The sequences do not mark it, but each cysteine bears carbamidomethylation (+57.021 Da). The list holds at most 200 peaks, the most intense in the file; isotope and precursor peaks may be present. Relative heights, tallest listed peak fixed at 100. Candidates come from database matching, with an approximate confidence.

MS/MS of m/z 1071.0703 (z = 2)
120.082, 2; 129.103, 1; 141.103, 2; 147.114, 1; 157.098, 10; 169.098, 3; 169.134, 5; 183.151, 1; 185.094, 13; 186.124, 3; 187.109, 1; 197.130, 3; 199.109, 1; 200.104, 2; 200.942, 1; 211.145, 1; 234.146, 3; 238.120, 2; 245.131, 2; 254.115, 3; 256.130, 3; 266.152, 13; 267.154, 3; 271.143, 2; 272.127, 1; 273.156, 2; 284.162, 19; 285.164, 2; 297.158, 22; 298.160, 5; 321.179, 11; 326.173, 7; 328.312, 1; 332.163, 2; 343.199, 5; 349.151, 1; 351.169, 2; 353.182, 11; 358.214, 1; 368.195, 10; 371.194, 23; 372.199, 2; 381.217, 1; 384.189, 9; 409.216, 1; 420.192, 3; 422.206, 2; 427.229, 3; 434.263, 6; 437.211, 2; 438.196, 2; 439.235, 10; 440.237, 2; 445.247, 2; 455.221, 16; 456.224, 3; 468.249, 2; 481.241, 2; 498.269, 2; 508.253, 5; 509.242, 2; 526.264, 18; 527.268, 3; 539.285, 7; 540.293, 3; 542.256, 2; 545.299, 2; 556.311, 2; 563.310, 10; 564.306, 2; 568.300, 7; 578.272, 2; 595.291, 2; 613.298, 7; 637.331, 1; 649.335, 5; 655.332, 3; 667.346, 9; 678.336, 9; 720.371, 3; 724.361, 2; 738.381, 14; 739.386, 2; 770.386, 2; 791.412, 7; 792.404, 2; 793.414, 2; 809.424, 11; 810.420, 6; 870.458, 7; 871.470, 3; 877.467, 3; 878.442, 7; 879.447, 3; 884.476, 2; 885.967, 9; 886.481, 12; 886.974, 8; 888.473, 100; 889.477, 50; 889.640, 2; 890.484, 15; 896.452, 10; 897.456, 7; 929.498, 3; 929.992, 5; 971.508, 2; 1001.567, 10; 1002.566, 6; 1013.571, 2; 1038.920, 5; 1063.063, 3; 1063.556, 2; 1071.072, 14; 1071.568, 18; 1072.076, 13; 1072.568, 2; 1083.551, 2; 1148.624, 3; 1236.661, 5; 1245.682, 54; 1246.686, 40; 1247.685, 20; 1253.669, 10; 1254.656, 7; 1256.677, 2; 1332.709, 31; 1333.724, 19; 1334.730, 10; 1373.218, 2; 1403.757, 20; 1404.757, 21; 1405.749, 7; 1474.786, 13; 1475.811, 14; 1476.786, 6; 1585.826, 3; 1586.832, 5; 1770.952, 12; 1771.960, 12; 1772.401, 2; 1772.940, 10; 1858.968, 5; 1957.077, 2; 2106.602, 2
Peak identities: y1 +K (147.11) | y2 +S (234.15) | y3 +S (321.18) | y4 +L (434.26) | y5 +E (563.31) | y6 +D (678.34) | y7 +L (791.41) | y8 +P (888.47) | y9 +I (1001.57) | y10 +F (1148.62) | y11 +P (1245.68) | y12 +S (1332.71) | y13 +A (1403.76) | y14 +A (1474.79) | y17 +PAQ (1770.95) | y17++ (885.97) | y18++ +S (929.50) | b2 +SP (185.09) | b3 +V (284.16) | b4 +S (371.19) | b5 +P (468.25) | b6 +A (539.29) | b7 +Q (667.35) | b8 +A (738.38) | b9 +A (809.42) | b10 +S (896.45) | b13 +PFI (1253.67) | y1-H2O (129.10) | y5-H2O (545.30) | y8-H2O (870.46) | y15-NH3 (1585.83) | y15-NH3++ (793.41) | y17-NH3++ (877.47) | b3-H2O (266.15) | b4-H2O (353.18) | b7-H2O (649.34) | b8-H2O (720.37) | b9-NH3 (792.40) | b10-H2O (878.44) | a2 (157.10) | a4 (343.20) | p++ (1071.07) | int PA-CO (141.10) | int PA (169.10) | int PV-CO (169.13) | int IP-CO (183.15) | int VS (187.11) | int PV (197.13) | int AQ (200.10) | int IP (211.15) | int SPA-H2O (238.12) | int PF (245.13) | int SPA (256.13) | int AQA (271.14) | int PAQ (297.16) | int PLD (326.17) | int SPF (332.16) | int PFI (358.21) | int PAQA (368.20) | int PVSP (381.22) | int SPAQ (384.19) | int PAQAA (439.24) | int SPFI (445.25) | int PAQAAS (526.26) | int PLDEL (568.30) | int PLDELS (655.33) | Imm-F (120.08) | b3-H2O iso1 (267.15) | b3 iso1 (285.16) | int PAQ iso1 (298.16) | b4 iso1 (372.20) | int PAQAA iso1 (440.24) | int PAQAAS iso1 (527.27) | b6 iso1 (540.29) | b8 iso1 (739.39) | b9 iso1 (810.42) | b10-H2O iso1 (879.45) | y8 iso1 (889.48) | y8 iso2 (890.48) | b10 iso1 (897.46) | y18++ iso1 (929.99) | y9 iso1 (1002.57) | p++ iso1 (1071.57) | p++ iso2 (1072.08) | p++ iso3 (1072.57) | y11 iso1 (1246.69) | y11 iso2 (1247.69) | y12 iso1 (1333.72) | y12 iso2 (1334.73) | y13 iso1 (1404.76) | y13 iso2 (1405.75) | y17 iso1 (1771.96)
Proposed peptides:
1) SPVSPAQAASPFIPLDELSSK (near certain)
Modified residues: none
Cleavages seen: 19 of 20
Source protein: PPP2R1A-PPP2R2A-interacting phosphatase regulator 1 (PABIR1, Q96E09)
Location: 267-287
Protein's organism: Homo sapiens
Precursor neutral mass: 2140.126 Da
Order taken from the database: S1-P2

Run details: The specimen is from Homo sapiens. The peptide ions were fragmented by HCD.